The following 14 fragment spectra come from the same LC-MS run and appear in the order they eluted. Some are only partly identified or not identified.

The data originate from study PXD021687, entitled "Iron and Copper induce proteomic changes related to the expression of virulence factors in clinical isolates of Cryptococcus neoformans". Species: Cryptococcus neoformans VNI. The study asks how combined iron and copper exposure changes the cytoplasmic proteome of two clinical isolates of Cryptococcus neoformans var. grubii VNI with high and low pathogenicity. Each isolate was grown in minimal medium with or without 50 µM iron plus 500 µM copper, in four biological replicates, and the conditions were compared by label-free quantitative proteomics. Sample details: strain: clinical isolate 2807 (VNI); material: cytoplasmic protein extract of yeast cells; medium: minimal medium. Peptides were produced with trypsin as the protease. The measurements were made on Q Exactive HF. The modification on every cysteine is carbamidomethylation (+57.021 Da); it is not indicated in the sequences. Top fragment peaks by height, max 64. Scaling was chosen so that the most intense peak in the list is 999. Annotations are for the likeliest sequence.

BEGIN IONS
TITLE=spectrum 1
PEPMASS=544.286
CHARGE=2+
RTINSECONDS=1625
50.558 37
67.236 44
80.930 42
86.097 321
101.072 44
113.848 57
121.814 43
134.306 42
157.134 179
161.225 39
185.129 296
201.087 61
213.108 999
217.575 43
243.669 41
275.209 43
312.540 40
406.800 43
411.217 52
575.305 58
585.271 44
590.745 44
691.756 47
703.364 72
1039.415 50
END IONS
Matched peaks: y5 575.31, y6 +Q 703.36, b2 +LA 185.13, a2 157.13, immonium L/I 86.10, immonium Q 101.07
First choice: LAEAQAEVEK (prob. 0.90)
Molecular formula: C46H78N12O18
Share of listed intensity explained: 35%

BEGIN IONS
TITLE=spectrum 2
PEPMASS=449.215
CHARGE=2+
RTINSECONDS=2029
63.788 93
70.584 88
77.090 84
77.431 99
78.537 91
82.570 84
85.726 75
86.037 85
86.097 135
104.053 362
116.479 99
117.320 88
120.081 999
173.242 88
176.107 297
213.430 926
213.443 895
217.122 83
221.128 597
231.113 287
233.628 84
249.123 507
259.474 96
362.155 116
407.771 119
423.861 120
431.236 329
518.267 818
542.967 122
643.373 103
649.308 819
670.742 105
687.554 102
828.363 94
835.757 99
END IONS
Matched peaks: y5 431.24, y6 +S 518.27, y7 +M 649.31, b2 +FT 249.12, b2-H2O 231.11, b3-H2O 362.16, a2 221.13, immonium M 104.05, immonium F 120.08
First choice: FTMSGAAGR (prob. 0.90)
Molecular formula: C37H60N12O12S
Share of listed intensity explained: 53%

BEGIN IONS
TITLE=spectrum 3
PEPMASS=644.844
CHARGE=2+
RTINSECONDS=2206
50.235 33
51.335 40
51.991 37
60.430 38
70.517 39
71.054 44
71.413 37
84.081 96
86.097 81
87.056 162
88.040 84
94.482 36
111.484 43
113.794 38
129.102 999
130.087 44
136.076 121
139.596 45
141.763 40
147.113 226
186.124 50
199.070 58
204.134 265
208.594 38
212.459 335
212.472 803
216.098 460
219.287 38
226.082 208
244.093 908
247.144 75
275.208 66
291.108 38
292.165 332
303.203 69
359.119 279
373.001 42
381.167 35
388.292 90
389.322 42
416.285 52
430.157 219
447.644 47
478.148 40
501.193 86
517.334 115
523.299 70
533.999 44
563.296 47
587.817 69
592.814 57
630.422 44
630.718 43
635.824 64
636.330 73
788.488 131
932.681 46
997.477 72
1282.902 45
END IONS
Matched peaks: y1 +K 147.11, y2 +K 275.21, y3 +L 388.29, y4 +E 517.33, y5 +I 630.42, y7 +SA 788.49, y10^2 +DAA 523.30, y11^2 +E 587.82, b2 +NE 244.09, b3 +D 359.12, b4 +A 430.16, b5 +A 501.19, y1-H2O 129.10, y1-NH3 130.09, b2-H2O 226.08, a1 87.06, a2 216.10, p-NH3^2 636.33, immonium K-NH3 84.08, immonium L/I 86.10, immonium D 88.04
First choice: NEDAASAIELKK (prob. 0.90)
Molecular formula: C54H93N15O21
Share of listed intensity explained: 57%

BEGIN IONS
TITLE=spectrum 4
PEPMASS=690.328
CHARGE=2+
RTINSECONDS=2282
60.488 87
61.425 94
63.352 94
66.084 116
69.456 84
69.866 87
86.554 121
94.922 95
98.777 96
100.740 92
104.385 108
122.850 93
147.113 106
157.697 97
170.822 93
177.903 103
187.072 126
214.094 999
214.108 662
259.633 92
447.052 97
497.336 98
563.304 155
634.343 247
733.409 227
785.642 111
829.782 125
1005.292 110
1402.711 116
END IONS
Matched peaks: y1 +K 147.11, y5 563.30, y6 +A 634.34, y7 +V 733.41, b2 +AD 187.07
First choice: ADNSCVVATDTVK (prob. 0.90)
Molecular formula: C55H94N16O23S
Share of listed intensity explained: 18%

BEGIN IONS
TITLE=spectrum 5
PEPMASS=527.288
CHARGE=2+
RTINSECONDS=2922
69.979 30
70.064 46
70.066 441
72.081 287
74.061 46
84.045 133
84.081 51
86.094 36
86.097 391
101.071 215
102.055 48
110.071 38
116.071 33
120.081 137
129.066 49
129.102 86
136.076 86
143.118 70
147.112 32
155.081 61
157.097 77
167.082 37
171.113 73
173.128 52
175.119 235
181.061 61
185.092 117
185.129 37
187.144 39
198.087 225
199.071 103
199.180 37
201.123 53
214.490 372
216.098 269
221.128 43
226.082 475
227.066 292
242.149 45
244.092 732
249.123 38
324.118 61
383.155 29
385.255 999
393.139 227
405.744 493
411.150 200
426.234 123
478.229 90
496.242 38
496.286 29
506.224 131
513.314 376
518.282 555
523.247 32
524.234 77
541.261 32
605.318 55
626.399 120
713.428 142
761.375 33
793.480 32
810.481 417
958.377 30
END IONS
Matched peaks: y1 +R 175.12, y3 +PL 385.26, y4 +Q 513.31, y5 +L 626.40, y6 +S 713.43, y7 +P 810.48, y7^2 405.74, b2 +QD 244.09, b5 +PSL 541.26, y4-NH3 496.29, b2-H2O 226.08, b2-NH3 227.07, b3-NH3 324.12, b4-NH3 411.15, b5-H2O 523.25, b5-NH3 524.23, a1 101.07, a2 216.10, p-H2O^2 518.28, internal-PS-CO 157.10, internal-PS-H2O 167.08, internal-SL-CO 173.13, internal-PS 185.09, internal-SL 201.12, internal-LQ 242.15, internal-PSLQ 426.23, immonium P 70.07, immonium Q-NH3 84.05, immonium L/I 86.10
First choice: QDPSLQPLR (prob. 0.99)
Molecular formula: C45H76N14O15
Share of listed intensity explained: 72%

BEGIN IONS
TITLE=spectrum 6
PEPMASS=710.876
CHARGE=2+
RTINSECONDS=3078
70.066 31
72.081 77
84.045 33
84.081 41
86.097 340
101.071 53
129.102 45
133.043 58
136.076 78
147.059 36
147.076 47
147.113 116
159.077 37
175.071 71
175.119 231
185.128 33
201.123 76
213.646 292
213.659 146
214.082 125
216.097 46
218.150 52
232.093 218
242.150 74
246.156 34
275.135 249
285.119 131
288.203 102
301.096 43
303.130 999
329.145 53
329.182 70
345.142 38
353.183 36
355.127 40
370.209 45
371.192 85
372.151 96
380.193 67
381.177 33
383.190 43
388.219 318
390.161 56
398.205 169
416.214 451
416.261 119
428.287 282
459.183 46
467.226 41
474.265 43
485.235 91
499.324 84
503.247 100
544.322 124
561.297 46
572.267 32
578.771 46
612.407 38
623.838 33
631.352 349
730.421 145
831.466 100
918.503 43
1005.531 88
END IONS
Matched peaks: y1 +R 175.12, y2 +L 288.20, y3 +Q 416.26, y4 +Q 544.32, y5 +S 631.35, y6 +V 730.42, y7 +T 831.47, y8 +S 918.50, y9 +S 1005.53, y12^2 +GAI 623.84, b2 +SS 175.07, b3 +G 232.09, b4 +A 303.13, b5 +I 416.21, b6 +S 503.25, b3-H2O 214.08, b4-H2O 285.12, b5-H2O 398.21, b6-H2O 485.24, b7-H2O 572.27, a2 147.08, a4 275.14, a5 388.22, internal-AI 185.13, internal-IS 201.12, internal-SQ 216.10, internal-QL 242.15, internal-SGAI 329.18, internal-QQL 370.21, immonium V 72.08, immonium Q-NH3 84.05, immonium L/I 86.10, immonium Q 101.07
First choice: SSGAISSTVSQQLR (prob. 0.99)
Molecular formula: C57H101N19O23
Share of listed intensity explained: 70%

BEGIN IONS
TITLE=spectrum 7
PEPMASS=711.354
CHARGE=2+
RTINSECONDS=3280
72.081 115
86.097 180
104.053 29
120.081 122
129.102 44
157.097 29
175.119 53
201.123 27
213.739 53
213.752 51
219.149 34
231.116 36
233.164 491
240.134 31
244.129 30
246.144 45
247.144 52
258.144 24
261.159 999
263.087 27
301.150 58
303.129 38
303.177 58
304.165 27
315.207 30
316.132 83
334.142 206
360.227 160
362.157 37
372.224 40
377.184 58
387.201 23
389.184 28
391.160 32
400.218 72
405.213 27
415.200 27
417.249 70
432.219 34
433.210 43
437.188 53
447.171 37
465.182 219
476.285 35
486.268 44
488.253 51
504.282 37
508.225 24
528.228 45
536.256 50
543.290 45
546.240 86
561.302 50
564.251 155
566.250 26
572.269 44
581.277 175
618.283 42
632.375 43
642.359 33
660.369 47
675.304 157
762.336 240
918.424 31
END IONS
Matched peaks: y1 +R 175.12, y4 +DTL 504.28, y5 +G 561.30, y6 +V 660.37, b6 762.34, b8 +VG 918.42, y3-NH3 372.22, y4-H2O 486.27, y5-H2O 543.29, y6-H2O 642.36, y7-NH3^2 400.22, b9-H2O^2 508.23, immonium V 72.08, immonium L/I 86.10
First choice: (ac)-EGYDVRVGDTLR (prob. 0.90)
Molecular formula: C60H96N18O22
Share of listed intensity explained: 19%

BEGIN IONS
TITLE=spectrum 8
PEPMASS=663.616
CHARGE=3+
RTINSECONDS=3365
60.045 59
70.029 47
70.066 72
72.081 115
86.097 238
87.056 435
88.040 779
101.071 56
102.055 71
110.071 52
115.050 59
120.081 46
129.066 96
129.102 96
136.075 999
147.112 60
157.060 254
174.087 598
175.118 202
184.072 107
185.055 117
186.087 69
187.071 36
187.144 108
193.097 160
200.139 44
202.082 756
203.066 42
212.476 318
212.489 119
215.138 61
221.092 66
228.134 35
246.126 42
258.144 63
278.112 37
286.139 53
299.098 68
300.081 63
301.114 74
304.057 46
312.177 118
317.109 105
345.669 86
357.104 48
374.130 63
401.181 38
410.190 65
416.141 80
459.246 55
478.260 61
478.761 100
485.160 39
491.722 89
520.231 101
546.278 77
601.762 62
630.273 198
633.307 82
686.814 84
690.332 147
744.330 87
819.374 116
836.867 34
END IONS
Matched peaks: y1 +R 175.12, y2 +H 312.18, y3 +F 459.25, y4 +S 546.28, y5 +S 633.31, y6 +G 690.33, y6^2 345.67, y7 +E 819.37, y7^2 410.19, y8^2 +Y 491.72, y9^2 +G 520.23, y10^2 +Y 601.76, y11^2 +G 630.27, y12^2 +L 686.81, y13^2 +D 744.33, y15^2 +GQ 836.87, b2 +NS 202.08, b3 +D 317.11, b4 +G 374.13, y7-H2O^2 401.18, b2-H2O 184.07, b2-NH3 185.06, b3-H2O 299.10, b3-NH3 300.08, b4-NH3 357.10, b5-NH3 485.16, a1 87.06, a2 174.09, internal-GQ 186.09, internal-EG 187.07, internal-GY-CO 193.10, internal-SD 203.07, internal-GY 221.09, internal-GYG 278.11, internal-DLG 286.14, internal-DGQ 301.11, internal-DGQD 416.14, immonium S 60.05, immonium L/I 86.10, immonium D 88.04, immonium Q 101.07, immonium E 102.06, immonium H 110.07, immonium F 120.08, immonium Y 136.08
First choice: NSDGQDLGYGYEGSSFHR (prob. 0.99)
Molecular formula: C84H117N25O32
Share of listed intensity explained: 79%

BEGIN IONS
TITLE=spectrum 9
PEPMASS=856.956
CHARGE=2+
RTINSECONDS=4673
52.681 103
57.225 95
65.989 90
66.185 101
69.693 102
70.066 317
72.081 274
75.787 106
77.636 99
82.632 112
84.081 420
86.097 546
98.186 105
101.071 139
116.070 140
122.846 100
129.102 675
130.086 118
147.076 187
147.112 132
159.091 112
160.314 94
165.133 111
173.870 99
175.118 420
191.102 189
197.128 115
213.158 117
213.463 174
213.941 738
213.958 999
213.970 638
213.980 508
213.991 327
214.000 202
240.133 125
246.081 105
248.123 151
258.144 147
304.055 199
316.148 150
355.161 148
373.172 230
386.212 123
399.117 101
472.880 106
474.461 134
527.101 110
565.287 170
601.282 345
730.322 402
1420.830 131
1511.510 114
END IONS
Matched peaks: y1 +R 175.12, b2 +KE 258.14, b3 +D 373.17, b5 +VE 601.28, b6 +E 730.32, b2-H2O 240.13, b3-H2O 355.16, immonium P 70.07, immonium V 72.08, immonium K-NH3 84.08, immonium L/I 86.10
First choice: KEDVEEPGVSIILER (prob. 0.90)
Molecular formula: C74H125N19O27
Share of listed intensity explained: 29%

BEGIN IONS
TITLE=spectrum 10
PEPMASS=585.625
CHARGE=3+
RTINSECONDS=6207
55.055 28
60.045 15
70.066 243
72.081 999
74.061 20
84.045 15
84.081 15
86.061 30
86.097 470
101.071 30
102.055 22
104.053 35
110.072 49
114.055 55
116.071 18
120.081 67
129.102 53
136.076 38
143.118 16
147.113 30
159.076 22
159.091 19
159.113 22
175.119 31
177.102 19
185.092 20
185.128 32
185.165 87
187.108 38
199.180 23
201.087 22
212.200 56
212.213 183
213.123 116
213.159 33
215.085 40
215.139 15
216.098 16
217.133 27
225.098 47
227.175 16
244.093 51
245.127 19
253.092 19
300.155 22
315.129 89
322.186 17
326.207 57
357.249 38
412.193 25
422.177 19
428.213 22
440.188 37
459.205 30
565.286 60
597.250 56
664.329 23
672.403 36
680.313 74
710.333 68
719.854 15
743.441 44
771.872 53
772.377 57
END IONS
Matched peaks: y1 +R 175.12, y2 +F 322.19, y4 +GW 565.29, y5 +D 680.31, y11^2 664.33, y13^2 +SQ 771.87, b1 +(ac)-A 114.06, b2 +V 213.12, b3 +S 300.16, b4 +Q 428.21, a1 86.06, a2 185.13, internal-VS-CO 159.11, internal-IV-CO 185.17, internal-VS 187.11, internal-IV 213.16, internal-SQ 216.10, internal-SH 225.10, internal-SQSH 440.19, immonium S 60.05, immonium P 70.07, immonium V 72.08, immonium Q-NH3 84.05, immonium L/I 86.10, immonium Q 101.07, immonium H 110.07, immonium F 120.08, immonium W 159.09, y13^2 isotope 772.38
First choice: (ac)-AVSQSHPNIVDGWFR (prob. 0.99)
Molecular formula: C79H115N23O23
Share of listed intensity explained: 68%

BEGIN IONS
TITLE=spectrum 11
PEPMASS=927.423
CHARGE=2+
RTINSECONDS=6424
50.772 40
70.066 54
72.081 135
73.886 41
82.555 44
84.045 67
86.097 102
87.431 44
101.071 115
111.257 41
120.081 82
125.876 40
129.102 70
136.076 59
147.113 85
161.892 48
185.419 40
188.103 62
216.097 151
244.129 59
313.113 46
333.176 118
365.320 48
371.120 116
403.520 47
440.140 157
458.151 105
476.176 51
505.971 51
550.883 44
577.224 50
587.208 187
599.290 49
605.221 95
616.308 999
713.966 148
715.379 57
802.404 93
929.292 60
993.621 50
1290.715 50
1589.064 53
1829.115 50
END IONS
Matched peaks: y1 +K 147.11, y3 +GE 333.18, y5 +PW 616.31, y6 +V 715.38, y7 +S 802.40, b2 +QS 216.10, y1-H2O 129.10, b3-H2O 313.11, b4-NH3 371.12, b5-NH3 458.15, b6-NH3 605.22, a1 101.07, a2 188.10, immonium P 70.07, immonium V 72.08, immonium E-H2O 84.05, immonium F 120.08
First choice: QSDGSFMAEVSVPWGEK (prob. 0.90)
Molecular formula: C81H120N20O28S
Share of listed intensity explained: 60%

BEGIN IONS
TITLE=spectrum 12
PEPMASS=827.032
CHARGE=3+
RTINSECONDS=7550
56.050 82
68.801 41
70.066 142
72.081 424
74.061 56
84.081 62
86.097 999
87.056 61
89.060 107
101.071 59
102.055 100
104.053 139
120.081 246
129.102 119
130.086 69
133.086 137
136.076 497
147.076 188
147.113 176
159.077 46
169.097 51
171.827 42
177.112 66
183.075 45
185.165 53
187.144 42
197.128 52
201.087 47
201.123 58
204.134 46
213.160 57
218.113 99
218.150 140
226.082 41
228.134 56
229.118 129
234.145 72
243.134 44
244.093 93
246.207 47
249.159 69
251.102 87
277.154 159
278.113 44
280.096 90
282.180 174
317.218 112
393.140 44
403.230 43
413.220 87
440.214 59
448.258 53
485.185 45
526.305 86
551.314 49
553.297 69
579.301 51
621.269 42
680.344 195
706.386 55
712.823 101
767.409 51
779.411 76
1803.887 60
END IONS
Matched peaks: y1 +K 147.11, y1^2 74.06, y2 +A 218.15, y3 +V 317.22, y4 +M 448.26, y5 +M 579.30, y6 +T 680.34, y7 +V 779.41, b2 +EA 201.09, y1-H2O 129.10, y1-NH3 130.09, y2-NH3 201.12, b2-H2O 183.08, a1 102.06, internal-NE-H2O 226.08, internal-ID 229.12, internal-NE 244.09, internal-YN 278.11, internal-DYN 393.14, immonium V 72.08, immonium K-NH3 84.08, immonium L/I 86.10, immonium N 87.06, immonium M 104.05, immonium F 120.08, immonium Y 136.08
First choice: EADKDGDGMIDYNEFVTMMVAK (prob. 0.90)
Molecular formula: C105H163N25O38S3
Share of listed intensity explained: 59%

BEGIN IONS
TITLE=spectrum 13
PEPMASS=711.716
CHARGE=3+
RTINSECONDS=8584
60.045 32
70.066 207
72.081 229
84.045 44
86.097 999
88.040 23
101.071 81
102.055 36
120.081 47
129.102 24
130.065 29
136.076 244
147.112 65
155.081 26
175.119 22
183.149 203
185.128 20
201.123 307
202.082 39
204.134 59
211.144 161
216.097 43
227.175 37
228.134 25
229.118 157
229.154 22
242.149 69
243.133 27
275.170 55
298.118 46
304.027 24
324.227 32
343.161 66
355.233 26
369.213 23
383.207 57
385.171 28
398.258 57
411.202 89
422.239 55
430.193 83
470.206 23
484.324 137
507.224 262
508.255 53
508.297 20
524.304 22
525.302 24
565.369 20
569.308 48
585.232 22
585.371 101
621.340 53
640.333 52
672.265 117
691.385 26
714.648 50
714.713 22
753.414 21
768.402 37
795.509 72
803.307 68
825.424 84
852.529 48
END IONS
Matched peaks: y1 +K 147.11, y2 +G 204.13, y3 +A 275.17, y4 +F 422.24, y5 +F 569.31, y8 +GAA 768.40, y9 +G 825.42, b2 +DI 229.12, b3 +N 343.16, b4 +S 430.19, b6 +PI 640.33, b7 +I 753.41, y1-H2O 129.10, a1 88.04, a2 201.12, internal-PI-CO 183.15, internal-NS 202.08, internal-PI 211.14, internal-SQ 216.10, internal-II 227.18, internal-IN 228.13, internal-LQ 242.15, internal-PII 324.23, internal-ILQ 355.23, internal-PIILQ 565.37, immonium S 60.05, immonium P 70.07, immonium V 72.08, immonium Q-NH3 84.05, immonium L/I 86.10, immonium Q 101.07, immonium F 120.08
First choice: DINSPIILQVSQGGAAFFAGK (prob. 0.99)
Molecular formula: C97H153N25O29
Share of listed intensity explained: 65%
Looks chimeric with: IAAQHGILIEAYGPLTPVLR [z=3] - y1 175.12, b2 185.13, y4 484.32, y5 585.37, b7 691.39, y7 795.51, y8 852.53

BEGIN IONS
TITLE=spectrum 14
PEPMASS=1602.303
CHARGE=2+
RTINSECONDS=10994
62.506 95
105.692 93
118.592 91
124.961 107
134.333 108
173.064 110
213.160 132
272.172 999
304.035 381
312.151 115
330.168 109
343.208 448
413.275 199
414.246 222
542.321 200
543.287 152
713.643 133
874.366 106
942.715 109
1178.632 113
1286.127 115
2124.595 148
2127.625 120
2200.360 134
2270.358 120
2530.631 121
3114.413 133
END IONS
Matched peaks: y2 +PR 272.17, y3 +A 343.21, y4 +A 414.25, y5 +E 543.29, b2 +VI 213.16, b4 +VT 413.28, b5 +E 542.32, internal-VTE 330.17
First choice: VIVTEIDPINALQAAMAGYEVTTMEEAAPR (prob. 0.60)